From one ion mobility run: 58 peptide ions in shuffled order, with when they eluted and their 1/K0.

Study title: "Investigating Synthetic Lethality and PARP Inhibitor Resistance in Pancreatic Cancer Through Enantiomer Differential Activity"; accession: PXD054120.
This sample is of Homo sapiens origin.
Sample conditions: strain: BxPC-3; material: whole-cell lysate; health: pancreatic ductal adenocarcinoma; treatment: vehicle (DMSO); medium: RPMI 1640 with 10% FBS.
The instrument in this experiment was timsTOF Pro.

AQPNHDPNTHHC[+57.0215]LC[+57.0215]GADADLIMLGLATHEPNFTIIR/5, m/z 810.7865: 44.7 min, 1/K0 1.034
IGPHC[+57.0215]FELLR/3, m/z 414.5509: 30.7 min, 1/K0 0.718
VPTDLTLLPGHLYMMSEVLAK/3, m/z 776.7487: 52.4 min, 1/K0 0.906
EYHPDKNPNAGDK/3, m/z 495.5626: 10.4 min, 1/K0 0.713
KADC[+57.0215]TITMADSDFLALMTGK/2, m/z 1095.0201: 49.5 min, 1/K0 1.220
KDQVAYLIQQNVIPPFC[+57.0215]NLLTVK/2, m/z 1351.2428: 53.1 min, 1/K0 1.364
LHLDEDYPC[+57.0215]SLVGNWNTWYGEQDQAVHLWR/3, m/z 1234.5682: 49.2 min, 1/K0 1.065
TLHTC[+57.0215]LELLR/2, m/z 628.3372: 29.8 min, 1/K0 0.903
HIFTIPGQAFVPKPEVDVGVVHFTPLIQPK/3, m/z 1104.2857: 47.3 min, 1/K0 1.253
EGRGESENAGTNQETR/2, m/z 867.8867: 8.7 min, 1/K0 0.988
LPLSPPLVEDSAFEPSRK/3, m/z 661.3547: 38.3 min, 1/K0 0.899
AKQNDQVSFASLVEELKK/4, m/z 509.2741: 38.4 min, 1/K0 0.787
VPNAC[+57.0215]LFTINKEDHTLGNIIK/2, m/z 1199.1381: 37.2 min, 1/K0 1.262
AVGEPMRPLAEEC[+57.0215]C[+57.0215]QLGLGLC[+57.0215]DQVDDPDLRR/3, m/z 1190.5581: 38.9 min, 1/K0 1.056
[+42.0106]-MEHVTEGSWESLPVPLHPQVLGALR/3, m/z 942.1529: 50.2 min, 1/K0 1.018
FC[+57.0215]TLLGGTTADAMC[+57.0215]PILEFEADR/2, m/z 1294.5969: 54.2 min, 1/K0 1.291
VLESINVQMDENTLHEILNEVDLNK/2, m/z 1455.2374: 55.0 min, 1/K0 1.354
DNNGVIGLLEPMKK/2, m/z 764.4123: 38.3 min, 1/K0 1.021
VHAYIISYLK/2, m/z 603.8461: 31.3 min, 1/K0 0.922
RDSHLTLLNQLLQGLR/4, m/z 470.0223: 47.5 min, 1/K0 0.781
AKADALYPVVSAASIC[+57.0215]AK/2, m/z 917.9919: 33.2 min, 1/K0 1.111
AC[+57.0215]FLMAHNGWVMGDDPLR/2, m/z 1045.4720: 42.0 min, 1/K0 1.228
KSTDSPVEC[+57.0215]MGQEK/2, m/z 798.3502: 15.7 min, 1/K0 0.985
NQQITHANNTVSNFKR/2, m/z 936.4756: 14.8 min, 1/K0 1.101
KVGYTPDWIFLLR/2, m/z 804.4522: 48.2 min, 1/K0 1.031
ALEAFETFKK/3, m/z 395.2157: 26.7 min, 1/K0 0.704
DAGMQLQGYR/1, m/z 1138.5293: 24.2 min, 1/K0 1.418
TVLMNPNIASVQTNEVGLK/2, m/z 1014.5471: 38.3 min, 1/K0 1.147
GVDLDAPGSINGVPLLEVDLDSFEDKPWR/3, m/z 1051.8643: 56.2 min, 1/K0 1.092
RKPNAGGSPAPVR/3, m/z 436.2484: 8.7 min, 1/K0 0.762
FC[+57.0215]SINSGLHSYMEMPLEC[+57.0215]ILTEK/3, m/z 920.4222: 49.7 min, 1/K0 0.973
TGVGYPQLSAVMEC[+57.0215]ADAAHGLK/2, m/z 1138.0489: 39.9 min, 1/K0 1.226
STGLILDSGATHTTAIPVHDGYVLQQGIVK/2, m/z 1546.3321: 38.4 min, 1/K0 1.375
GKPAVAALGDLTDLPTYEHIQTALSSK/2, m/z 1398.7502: 43.7 min, 1/K0 1.363
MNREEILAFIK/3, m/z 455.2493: 36.5 min, 1/K0 0.735
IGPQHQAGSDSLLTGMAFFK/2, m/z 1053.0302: 43.0 min, 1/K0 1.171
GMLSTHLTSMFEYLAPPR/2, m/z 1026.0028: 48.0 min, 1/K0 1.178
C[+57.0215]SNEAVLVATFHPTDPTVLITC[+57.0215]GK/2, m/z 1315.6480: 43.9 min, 1/K0 1.347
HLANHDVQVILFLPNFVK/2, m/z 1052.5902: 46.0 min, 1/K0 1.213
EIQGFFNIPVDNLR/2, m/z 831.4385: 48.5 min, 1/K0 1.043
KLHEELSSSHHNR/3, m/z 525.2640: 8.2 min, 1/K0 0.778
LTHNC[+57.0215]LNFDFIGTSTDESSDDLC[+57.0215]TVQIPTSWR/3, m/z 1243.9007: 49.1 min, 1/K0 1.081
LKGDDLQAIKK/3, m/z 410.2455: 14.9 min, 1/K0 0.709
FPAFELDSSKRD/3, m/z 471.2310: 30.3 min, 1/K0 0.747
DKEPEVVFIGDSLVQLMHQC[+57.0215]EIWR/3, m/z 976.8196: 57.9 min, 1/K0 0.996
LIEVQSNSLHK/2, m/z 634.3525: 19.0 min, 1/K0 0.911
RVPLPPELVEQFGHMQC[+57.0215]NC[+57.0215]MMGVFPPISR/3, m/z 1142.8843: 50.9 min, 1/K0 1.055
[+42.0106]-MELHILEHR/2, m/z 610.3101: 33.4 min, 1/K0 0.883
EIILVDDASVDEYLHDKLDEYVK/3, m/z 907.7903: 47.9 min, 1/K0 1.086
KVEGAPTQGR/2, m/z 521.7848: 10.3 min, 1/K0 0.827
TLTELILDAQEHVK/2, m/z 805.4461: 40.5 min, 1/K0 1.095
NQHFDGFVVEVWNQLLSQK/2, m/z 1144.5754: 55.9 min, 1/K0 1.198
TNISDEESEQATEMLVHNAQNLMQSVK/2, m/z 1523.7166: 50.9 min, 1/K0 1.348
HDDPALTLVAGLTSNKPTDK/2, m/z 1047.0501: 36.4 min, 1/K0 1.257
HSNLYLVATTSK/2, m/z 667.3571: 22.0 min, 1/K0 0.939
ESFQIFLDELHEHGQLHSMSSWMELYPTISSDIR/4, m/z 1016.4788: 53.1 min, 1/K0 0.996
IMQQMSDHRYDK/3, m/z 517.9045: 13.7 min, 1/K0 0.738
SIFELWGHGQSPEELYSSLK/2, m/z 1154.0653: 47.3 min, 1/K0 1.238